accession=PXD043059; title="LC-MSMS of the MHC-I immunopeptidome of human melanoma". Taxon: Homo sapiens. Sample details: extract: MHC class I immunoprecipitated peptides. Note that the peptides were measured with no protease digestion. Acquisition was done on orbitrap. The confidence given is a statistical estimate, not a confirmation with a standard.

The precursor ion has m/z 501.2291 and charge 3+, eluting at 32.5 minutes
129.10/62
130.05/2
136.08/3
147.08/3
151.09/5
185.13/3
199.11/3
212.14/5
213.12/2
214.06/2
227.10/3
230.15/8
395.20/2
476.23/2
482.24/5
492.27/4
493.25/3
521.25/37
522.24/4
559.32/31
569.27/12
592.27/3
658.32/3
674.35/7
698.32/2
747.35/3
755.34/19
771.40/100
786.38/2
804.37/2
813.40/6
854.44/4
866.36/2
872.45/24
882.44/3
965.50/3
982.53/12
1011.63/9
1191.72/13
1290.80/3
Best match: RSYNPEGESSGRY (near certain)
Calculated mass: 1500.6593 Da; Precursor mass error: +4.1 ppm; Explained intensity: 22%; Backbone bonds with an ion: 6 of 12; From protein: DNA-directed RNA polymerase II subunit GRINL1A (POLR2M, P0CAP2)
Peak labels: Y immonium 136.08; y(3) 395.20; y(4) 482.24; a(4) 493.25; b(4) 521.25; y(5) 569.27; y(6) 698.32; b(6) 747.35; y(7) 755.34; b(7) 804.37; y(8)-H2O 866.36